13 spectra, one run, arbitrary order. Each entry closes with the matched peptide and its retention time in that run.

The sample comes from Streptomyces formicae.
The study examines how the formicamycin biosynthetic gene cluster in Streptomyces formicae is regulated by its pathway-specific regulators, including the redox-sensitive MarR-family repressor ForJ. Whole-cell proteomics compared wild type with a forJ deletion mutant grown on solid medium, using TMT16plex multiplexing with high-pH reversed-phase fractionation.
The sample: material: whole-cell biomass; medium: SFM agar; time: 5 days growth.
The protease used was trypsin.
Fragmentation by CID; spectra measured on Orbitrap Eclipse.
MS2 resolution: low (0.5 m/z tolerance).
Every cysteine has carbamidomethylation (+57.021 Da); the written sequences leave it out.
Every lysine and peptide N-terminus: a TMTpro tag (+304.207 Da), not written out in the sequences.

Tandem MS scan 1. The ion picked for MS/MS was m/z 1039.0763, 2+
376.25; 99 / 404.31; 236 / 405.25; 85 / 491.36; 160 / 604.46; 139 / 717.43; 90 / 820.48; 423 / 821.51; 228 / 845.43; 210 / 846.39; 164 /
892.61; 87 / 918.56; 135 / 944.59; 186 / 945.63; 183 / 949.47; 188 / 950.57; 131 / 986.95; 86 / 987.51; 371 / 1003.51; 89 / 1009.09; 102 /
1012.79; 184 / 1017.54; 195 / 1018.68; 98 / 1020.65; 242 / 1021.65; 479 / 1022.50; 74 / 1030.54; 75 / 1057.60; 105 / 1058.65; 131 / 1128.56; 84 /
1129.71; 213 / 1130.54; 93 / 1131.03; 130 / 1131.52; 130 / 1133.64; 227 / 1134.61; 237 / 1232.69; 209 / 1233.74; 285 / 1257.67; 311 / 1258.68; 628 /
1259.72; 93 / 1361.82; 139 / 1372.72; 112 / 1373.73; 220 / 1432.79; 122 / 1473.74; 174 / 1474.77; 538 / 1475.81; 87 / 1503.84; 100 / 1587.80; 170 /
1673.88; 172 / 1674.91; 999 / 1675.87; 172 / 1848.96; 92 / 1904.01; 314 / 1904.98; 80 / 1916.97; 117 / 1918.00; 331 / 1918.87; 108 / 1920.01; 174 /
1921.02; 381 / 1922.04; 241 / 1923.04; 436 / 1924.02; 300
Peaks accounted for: 717.43: y7 | 845.43: y8 +Q | 944.59: y9 +V | 1057.60: y10 +L | 1128.56: y11 +A | 1257.67: y12 +E | 1372.72: y13 +D | 1473.74: y14 +T | 1673.88: y16 +SI | 404.31: b1 +V | 491.36: b2 +S | 604.46: b3 +I | 820.48: b5 +TD | 949.47: b6 +E | 1020.65: b7 +A | 1133.64: b8 +L | 1232.69: b9 +V | 1003.51: b7-NH3 | 376.25: a1 | 405.25: b1+i | 821.51: b5+i | 950.57: b6+i
ID: VSITDEALVQAATLADR [high]
Elution time: 92.0 minutes

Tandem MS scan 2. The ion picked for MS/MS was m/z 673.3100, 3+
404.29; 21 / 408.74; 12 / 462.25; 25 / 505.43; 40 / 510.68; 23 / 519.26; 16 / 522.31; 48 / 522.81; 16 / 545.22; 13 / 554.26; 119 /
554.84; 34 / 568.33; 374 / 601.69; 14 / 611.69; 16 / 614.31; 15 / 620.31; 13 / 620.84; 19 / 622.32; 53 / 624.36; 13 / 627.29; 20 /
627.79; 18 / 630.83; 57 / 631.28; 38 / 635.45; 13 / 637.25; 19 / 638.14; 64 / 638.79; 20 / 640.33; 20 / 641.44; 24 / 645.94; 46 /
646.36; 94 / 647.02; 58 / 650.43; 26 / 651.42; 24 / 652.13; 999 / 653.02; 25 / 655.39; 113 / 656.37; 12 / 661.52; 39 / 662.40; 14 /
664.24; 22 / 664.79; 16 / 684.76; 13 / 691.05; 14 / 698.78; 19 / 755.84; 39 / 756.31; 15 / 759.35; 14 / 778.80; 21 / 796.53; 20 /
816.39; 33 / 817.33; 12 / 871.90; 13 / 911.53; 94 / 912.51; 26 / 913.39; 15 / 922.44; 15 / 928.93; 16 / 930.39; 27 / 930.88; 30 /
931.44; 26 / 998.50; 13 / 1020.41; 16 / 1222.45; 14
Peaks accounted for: 462.25: y3 +WTR | 622.32: y4 +C | 816.39: y6 +GH | 510.68: y8(2+) +GM[+15.9949] | 554.26: y9(2+) +S | 404.29: b1 +V | 505.43: b2 +T | 911.53: b5 +YQD | 778.80: b11(2+) | 650.43: b3-H2O | 817.33: y6+i | 912.51: b5+i
ID: VTYQDSGM[+15.9949]GHCWTR [high]
Elution time: 49.1 minutes

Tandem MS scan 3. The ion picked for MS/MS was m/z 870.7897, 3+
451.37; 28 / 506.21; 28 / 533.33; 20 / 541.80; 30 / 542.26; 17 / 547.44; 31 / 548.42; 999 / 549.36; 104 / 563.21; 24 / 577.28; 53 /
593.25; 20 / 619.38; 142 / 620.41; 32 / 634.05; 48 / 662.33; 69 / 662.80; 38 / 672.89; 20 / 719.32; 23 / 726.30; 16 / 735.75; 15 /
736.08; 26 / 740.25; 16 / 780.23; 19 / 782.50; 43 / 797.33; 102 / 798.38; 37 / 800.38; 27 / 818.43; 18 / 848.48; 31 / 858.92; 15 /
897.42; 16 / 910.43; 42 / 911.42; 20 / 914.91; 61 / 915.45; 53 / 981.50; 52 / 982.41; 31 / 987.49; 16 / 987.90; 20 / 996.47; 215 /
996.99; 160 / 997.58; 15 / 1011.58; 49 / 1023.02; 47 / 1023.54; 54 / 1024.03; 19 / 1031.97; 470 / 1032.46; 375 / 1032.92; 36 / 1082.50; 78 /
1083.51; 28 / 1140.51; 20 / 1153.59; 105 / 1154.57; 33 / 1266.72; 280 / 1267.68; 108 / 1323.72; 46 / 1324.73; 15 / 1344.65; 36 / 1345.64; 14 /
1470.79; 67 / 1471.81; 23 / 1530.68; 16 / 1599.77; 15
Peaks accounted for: 451.37: y1 +K | 548.42: y2 +P | 619.38: y3 +A | 782.50: y4 +Y | 1140.51: y7 +END | 1344.65: y9 +GF | 672.89: y9(2+) | 533.33: b2 +DI | 620.41: b3 +S | 719.32: b4 +V | 848.48: b5 +E | 1082.50: b7 +YA | 1153.59: b8 +A | 1266.72: b9 +L | 634.05: b9(2+) | 1323.72: b10 +G | 662.33: b10(2+) | 1470.79: b11 +F | 736.08: b11(2+) | 914.91: b14(2+) +END | 1031.97: b16(2+) +YA | 1023.02: b16-H2O(2+) | 996.47: b15(2+) or y15(2+) | 549.36: y2+i | 1083.51: b7+i | 1154.57: b8+i | 1267.68: b9+i | 1324.73: b10+i | 1345.64: y9+i | 1471.81: b11+i
ID: DISVEYAALGFENDYAPK [high]
Elution time: 91.0 minutes

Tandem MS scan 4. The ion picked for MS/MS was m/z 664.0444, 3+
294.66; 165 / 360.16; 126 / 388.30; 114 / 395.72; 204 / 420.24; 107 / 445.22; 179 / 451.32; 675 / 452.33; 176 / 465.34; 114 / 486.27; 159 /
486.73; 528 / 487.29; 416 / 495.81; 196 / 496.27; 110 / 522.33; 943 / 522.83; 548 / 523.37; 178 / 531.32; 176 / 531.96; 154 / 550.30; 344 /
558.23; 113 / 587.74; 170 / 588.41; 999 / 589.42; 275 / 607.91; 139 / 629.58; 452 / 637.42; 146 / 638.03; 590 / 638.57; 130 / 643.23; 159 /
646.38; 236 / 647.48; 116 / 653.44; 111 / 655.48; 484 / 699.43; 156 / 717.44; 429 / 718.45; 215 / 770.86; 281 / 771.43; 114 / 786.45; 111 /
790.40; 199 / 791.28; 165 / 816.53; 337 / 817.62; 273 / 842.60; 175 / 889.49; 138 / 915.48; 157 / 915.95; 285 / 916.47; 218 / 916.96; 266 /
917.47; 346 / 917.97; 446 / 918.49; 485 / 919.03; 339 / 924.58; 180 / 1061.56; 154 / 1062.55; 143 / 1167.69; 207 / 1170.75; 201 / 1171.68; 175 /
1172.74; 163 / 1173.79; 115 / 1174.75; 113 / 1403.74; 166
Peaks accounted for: 451.32: y1 +K | 588.41: y2 +H | 717.44: y3 +E | 816.53: y4 +V | 465.34: y5(2+) +I | 420.24: b1 +D | 790.40: b6 | 889.49: b7 +V | 445.22: b7(2+) | 495.81: b8(2+) +T | 1061.56: b9 +A | 531.32: b9(2+) | 587.74: b10(2+) +I | 637.42: b11(2+) +V | 770.86: b13(2+) +EH | 699.43: y3-H2O | 486.73: b8-H2O(2+) | 522.33: b9-H2O(2+) | 452.33: y1+i | 589.42: y2+i | 718.45: y3+i
ID: DGANGAVTAIVEHK [high]
Elution time: 64.9 minutes

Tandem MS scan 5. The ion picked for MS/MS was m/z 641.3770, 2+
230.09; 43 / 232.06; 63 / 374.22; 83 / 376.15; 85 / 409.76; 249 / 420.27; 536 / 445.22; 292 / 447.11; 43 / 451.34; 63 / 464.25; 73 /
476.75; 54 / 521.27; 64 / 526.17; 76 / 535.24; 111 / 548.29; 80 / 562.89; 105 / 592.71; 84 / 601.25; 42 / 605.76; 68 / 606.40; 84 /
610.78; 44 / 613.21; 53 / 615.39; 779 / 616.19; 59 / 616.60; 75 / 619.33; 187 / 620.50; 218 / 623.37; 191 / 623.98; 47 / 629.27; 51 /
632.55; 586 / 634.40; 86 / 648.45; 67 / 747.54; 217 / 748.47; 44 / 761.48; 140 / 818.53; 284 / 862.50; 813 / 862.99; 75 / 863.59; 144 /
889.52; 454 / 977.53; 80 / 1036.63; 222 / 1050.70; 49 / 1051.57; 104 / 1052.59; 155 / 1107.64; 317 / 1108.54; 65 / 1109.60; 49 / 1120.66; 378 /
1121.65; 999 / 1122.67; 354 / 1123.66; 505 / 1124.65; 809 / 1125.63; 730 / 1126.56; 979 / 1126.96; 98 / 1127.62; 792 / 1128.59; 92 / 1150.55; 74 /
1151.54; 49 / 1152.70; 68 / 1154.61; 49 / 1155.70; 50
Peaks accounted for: 464.25: y4 | 535.24: y5 +A | 648.45: y6 +L | 761.48: y7 +L | 862.50: y8 +T | 420.27: b1 +D | 521.27: b2 +T | 634.40: b3 +L | 747.54: b4 +L | 818.53: b5 +A | 889.52: b6 +A | 1036.63: b7 +F | 1107.64: b8 +A | 376.15: y3-NH3 | 606.40: a3 | 632.55: parent-H2O(2+) | 748.47: b4+i | 1108.54: b8+i
ID: DTLLAAFAR [high]
Elution time: 86.1 minutes

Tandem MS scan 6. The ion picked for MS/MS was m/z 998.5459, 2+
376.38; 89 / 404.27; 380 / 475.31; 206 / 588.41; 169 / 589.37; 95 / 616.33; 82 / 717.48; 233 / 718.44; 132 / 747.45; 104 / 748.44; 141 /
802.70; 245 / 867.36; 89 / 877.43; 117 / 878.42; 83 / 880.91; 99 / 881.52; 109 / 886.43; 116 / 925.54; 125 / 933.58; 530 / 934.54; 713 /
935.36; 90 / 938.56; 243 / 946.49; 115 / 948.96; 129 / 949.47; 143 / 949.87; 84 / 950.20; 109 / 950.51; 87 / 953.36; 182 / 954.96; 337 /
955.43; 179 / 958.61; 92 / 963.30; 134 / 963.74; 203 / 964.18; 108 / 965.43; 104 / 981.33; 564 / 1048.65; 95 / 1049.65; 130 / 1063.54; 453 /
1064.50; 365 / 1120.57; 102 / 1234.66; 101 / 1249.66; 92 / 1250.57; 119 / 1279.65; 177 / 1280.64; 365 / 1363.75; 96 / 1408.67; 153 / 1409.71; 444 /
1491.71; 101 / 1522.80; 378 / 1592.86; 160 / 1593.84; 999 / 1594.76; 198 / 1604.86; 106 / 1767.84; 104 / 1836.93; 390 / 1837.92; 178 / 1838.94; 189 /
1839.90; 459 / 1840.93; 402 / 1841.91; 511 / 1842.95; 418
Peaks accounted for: 747.45: y6 | 933.58: y8 +SV | 1048.65: y9 +D | 1279.65: y11 +CA | 1408.67: y12 +E | 1592.86: y14 +AL | 404.27: b1 +V | 475.31: b2 +A | 588.41: b3 +L | 717.48: b4 +E | 877.43: b5 +C | 1063.54: b7 +AD | 1249.66: b9 +SV | 616.33: y5-H2O | 376.38: a1 | 718.44: b4+i | 878.42: b5+i | 1064.50: b7+i
ID: VALECADSVLQLAFR [high]
Elution time: 104.6 minutes

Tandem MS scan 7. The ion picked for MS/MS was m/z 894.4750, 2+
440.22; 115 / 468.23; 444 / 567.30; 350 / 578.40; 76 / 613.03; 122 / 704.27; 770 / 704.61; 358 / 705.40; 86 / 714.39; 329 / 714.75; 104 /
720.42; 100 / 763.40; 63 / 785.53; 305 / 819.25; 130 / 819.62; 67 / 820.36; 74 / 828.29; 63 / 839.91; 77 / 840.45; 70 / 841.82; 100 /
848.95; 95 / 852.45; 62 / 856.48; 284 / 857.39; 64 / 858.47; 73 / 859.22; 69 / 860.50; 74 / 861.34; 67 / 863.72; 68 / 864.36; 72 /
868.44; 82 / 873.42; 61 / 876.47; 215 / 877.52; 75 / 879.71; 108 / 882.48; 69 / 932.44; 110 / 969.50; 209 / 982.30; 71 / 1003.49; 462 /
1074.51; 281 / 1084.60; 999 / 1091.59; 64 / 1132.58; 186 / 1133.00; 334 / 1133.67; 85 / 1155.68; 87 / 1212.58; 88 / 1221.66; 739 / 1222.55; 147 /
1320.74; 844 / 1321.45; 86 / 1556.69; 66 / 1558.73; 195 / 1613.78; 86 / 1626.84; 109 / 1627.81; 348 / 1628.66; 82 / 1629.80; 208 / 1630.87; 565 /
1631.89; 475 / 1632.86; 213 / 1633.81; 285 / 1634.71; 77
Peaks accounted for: 704.27: y7 | 819.25: y8 +D | 932.44: y9 +I | 1003.49: y10 +A | 1074.51: y11 +A | 1221.66: y12 +F | 1320.74: y13 +V | 468.23: b1 +Y | 567.30: b2 +V | 714.39: b3 +F | 785.53: b4 +A | 856.48: b5 +A | 969.50: b6 +I | 1084.60: b7 +D | 1155.68: b8 +A | 1212.58: b9 +G | 1613.78: b13 | 440.22: a1 | 857.39: b5+i | 1222.55: y12+i
ID: YVFAAIDAGCAAVR [high]
Elution time: 85.6 minutes

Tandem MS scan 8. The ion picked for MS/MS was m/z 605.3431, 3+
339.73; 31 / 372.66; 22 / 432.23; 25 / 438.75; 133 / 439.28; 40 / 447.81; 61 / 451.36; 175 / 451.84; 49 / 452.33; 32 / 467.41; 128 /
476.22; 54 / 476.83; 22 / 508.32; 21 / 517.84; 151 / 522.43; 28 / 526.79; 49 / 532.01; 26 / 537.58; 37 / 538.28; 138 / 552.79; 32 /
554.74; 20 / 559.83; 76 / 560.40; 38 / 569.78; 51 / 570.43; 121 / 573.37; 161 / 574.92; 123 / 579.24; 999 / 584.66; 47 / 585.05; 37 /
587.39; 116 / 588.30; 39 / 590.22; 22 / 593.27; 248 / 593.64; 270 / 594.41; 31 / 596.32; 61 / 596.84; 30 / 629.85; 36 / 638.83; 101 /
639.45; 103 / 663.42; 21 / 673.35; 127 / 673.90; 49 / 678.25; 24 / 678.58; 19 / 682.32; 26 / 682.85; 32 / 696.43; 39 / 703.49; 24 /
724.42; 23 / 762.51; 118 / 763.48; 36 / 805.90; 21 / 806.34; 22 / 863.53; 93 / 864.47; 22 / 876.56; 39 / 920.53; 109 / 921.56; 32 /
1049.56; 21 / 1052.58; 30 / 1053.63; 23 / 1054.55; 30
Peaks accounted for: 451.36: y1 +K | 538.28: y2 +S | 639.45: y3 +T | 696.43: y4 +G | 447.81: y6(2+) +PT | 1052.58: y8 +TG | 526.79: y8(2+) | 663.42: b4 | 762.51: b5 +V | 863.53: b6 +T | 920.53: b7 +G | 559.83: b9(2+) +PT | 638.83: b11(2+) +GT | 438.75: y6-H2O(2+) | 467.41: y7-H2O(2+) | 517.84: y8-H2O(2+) | 579.24: b10-H2O(2+) | 673.35: b12-H2O(2+) | 763.48: b5+i | 864.47: b6+i | 921.56: b7+i | 1053.63: y8+i
ID: AGETVTGPTGTSK [high]
Elution time: 48.8 minutes

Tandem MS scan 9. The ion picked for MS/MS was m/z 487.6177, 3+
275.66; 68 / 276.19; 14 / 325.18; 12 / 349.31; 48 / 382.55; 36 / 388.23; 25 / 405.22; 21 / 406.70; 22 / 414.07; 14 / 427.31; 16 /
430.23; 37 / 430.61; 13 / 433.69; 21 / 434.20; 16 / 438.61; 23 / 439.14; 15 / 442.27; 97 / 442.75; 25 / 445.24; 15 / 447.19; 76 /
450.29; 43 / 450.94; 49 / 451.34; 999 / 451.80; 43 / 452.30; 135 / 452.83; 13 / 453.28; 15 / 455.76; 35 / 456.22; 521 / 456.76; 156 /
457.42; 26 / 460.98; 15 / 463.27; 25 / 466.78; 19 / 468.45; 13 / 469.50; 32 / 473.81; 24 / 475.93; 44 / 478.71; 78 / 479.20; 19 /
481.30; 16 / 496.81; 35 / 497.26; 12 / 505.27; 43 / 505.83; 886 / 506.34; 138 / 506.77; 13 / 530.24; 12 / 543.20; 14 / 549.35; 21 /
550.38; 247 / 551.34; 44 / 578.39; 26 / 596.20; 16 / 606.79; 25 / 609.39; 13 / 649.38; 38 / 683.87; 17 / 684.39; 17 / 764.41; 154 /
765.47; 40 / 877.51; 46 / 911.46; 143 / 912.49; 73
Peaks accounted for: 451.34: y1 +K | 550.38: y2 +V | 406.70: y4(2+) +DF | 442.27: y5(2+) +A | 578.39: b2 +SW | 649.38: b3 +A | 764.41: b4 +D | 911.46: b5 +F | 456.22: b5(2+) | 505.83: b6(2+) +V | 496.81: b6-H2O(2+) | 551.34: y2+i | 765.47: b4+i | 912.49: b5+i
ID: SWADFVK [high]
Elution time: 82.5 minutes

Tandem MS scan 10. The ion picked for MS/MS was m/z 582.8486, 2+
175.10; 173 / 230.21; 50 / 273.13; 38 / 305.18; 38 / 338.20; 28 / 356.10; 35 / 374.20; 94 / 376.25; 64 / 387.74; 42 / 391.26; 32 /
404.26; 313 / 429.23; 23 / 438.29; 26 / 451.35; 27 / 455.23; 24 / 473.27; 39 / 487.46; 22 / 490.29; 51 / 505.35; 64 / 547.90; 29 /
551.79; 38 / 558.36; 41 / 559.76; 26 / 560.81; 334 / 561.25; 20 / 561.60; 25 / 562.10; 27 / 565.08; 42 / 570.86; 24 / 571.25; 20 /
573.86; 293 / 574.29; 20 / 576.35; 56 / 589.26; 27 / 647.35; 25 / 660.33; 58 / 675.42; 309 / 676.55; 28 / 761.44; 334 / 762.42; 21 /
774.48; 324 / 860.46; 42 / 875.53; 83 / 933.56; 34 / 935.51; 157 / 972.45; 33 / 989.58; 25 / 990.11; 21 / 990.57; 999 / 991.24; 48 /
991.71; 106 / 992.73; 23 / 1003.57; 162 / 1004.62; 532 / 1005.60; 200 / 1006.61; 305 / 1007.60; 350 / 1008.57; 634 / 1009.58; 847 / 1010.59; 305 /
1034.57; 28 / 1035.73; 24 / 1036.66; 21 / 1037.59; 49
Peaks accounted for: 175.10: y1 +R | 391.26: y3 +TD | 490.29: y4 +V | 589.26: y5 +V | 660.33: y6 +A | 761.44: y7 +T | 404.26: b1 +V | 505.35: b2 +T | 576.35: b3 +A | 675.42: b4 +V | 774.48: b5 +V | 875.53: b6 +T | 990.57: b7 +D | 273.13: y2-NH3 | 374.20: y3-NH3 | 473.27: y4-NH3 | 571.25: y5-H2O | 558.36: b3-H2O | 376.25: a1 | 573.86: parent-H2O(2+) | 676.55: b4+i | 762.42: y7+i
ID: VTAVVTDR [high]
Elution time: 54.6 minutes

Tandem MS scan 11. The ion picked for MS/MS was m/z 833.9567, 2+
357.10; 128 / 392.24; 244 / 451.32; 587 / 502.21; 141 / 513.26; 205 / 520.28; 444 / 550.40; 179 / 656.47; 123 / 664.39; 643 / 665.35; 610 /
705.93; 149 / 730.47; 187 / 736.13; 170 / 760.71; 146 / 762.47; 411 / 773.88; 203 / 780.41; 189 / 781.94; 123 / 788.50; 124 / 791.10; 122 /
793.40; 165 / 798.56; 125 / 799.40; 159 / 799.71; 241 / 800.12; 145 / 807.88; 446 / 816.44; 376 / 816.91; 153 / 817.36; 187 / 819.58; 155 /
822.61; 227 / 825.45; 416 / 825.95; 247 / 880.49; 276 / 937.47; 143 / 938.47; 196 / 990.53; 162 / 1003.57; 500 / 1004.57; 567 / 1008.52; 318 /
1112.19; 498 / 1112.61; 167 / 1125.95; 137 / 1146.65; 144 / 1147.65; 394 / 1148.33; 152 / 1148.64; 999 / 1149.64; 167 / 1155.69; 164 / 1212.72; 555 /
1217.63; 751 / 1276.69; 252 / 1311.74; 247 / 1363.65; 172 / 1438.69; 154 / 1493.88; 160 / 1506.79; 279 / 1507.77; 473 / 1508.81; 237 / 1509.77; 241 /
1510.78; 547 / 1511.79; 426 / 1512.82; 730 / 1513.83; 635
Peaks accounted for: 451.32: y3 +IYR | 664.39: y6 +AAA | 937.47: y9 +SAD | 1147.65: y11 +PL | 392.24: b1 +S | 520.28: b2 +Q | 730.47: b4 +PL | 1003.57: b7 +SAD | 799.40: b5-H2O | 1311.74: b11-H2O | 825.45: parent-H2O(2+)
ID: SQPLSADAAAIYR [high]
Elution time: 64.6 minutes

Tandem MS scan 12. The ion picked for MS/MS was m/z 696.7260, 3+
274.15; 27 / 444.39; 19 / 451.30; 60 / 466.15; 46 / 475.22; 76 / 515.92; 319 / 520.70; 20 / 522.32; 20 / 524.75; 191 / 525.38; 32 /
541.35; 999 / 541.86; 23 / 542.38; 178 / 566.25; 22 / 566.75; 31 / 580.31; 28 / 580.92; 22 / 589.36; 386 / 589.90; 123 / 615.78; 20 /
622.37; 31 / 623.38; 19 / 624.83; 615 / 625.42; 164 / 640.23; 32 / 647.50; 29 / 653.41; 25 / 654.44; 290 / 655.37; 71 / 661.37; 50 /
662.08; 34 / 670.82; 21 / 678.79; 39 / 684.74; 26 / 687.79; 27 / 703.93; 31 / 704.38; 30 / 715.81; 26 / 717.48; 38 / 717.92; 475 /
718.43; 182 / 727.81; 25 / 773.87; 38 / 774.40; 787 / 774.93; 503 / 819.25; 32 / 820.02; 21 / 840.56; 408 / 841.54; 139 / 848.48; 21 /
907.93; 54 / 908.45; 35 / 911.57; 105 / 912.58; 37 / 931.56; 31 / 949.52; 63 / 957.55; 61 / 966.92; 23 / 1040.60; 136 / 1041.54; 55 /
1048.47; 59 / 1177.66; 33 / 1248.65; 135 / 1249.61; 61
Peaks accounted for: 274.15: y2 +VR | 444.39: y4 +GL | 541.35: y5 +P | 654.44: y6 +L | 840.56: y7 +W | 911.57: y8 +A | 1040.60: y9 +E | 848.48: b5 | 949.52: b6 +T | 524.75: b7(2+) +V | 1177.66: b8 +E | 589.36: b8(2+) | 1248.65: b9 +A | 624.83: b9(2+) | 717.92: b10(2+) +W | 774.40: b11(2+) +L | 957.55: b15(2+) | 931.56: b6-H2O | 580.31: b8-H2O(2+) | 655.37: y6+i | 841.54: y7+i | 912.58: y8+i | 1041.54: y9+i | 1249.61: b9+i
ID: LSLDDTVEAWLPGLVR [high]
Elution time: 106.9 minutes

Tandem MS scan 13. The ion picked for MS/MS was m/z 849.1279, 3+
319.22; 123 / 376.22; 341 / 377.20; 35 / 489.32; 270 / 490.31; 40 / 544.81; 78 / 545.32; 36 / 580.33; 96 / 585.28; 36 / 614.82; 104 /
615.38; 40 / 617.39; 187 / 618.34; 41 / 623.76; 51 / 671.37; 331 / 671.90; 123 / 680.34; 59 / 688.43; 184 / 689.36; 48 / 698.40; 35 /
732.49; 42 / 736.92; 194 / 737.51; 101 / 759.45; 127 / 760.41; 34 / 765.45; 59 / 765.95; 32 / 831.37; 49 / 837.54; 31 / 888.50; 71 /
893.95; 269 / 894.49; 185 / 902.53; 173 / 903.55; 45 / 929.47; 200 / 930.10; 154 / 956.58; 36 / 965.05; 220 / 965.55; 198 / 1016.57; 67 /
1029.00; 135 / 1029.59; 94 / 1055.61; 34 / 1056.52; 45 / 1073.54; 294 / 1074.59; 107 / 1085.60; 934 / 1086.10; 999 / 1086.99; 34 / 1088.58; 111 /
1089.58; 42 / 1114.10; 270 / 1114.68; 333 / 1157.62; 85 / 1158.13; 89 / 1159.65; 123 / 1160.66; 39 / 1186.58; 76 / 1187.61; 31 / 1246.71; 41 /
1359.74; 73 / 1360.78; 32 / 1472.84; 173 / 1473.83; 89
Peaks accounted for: 319.22: y3 +SGR | 376.22: y4 +G | 489.32: y5 +I | 617.39: y6 +Q | 688.43: y7 +A | 759.45: y8 +A | 888.50: y9 +E | 1016.57: y10 +Q | 1073.54: y11 +G | 1186.58: y12 +L | 732.49: b4 | 902.53: b6 +GL | 1088.58: b7 +W | 1159.65: b8 +A | 580.33: b8(2+) | 1246.71: b9 +S | 1359.74: b10 +L | 1472.84: b11 +L | 736.92: b11(2+) | 765.45: b12(2+) +G | 893.95: b14(2+) +QE | 929.47: b15(2+) +A | 965.05: b16(2+) +A | 1085.60: b18(2+) +QI | 1114.10: b19(2+) +G | 1157.62: b20(2+) +S | 671.37: y7-NH3 | 1055.61: y11-H2O | 1056.52: y11-NH3 | 1029.00: b17(2+) or y20(2+) | 377.20: y4+i | 618.34: y6+i | 689.36: y7+i | 760.41: y8+i | 903.55: b6+i | 1074.59: y11+i | 1089.58: b7+i | 1160.66: b8+i | 1187.61: y12+i | 1360.78: b10+i | 1473.83: b11+i
ID: QGELGLWASLLGQEAAQIGSGR [high]
Elution time: 107.1 minutes